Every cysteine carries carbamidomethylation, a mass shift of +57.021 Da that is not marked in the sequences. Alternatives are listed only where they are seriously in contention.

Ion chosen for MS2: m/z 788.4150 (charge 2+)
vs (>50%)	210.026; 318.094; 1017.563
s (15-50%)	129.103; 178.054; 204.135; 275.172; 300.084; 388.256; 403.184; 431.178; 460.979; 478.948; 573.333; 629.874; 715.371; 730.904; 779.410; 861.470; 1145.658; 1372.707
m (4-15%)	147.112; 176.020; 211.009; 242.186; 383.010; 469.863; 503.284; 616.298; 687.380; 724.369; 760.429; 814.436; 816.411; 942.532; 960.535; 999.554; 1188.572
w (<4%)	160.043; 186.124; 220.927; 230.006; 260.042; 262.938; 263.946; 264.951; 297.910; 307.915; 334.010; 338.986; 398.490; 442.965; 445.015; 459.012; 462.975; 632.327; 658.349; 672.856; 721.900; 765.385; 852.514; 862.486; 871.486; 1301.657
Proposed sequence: DSDIKGVTKEDLAGK
ID confidence: firm, 99%
Other possibilities: none found
Mods: none
Chemical formula: C66H114N18O26
Monoisotopic mass: 1574.8152 Da
Matched intensity: 76%
Bonds covered: 14 of 14
Precursor neutral mass: 1574.815 Da
Order not shown by the fragments: none
Labelled peaks:
129.10 y1-18
147.11 y1
186.12 y2-18
204.14 y2
242.19 int IK
275.17 y3
300.08 b3-18
318.09 b3
388.26 y4
403.18 a4
431.18 b4
503.28 y5
573.33 y11^2
616.30 b6
629.87 y12^2
632.33 y6
687.38 y13^2
715.37 b7
721.90 y14-18^2
730.90 y14^2
760.43 y7
779.41 p-18^2
816.41 b8
861.47 y8
942.53 y9-18
960.54 y9
999.55 y10-18
1017.56 y10
1145.66 y11
1188.57 b11
1301.66 b12
1372.71 b13

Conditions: The enzyme used for digestion was trypsin. Instrument used: Q Exactive.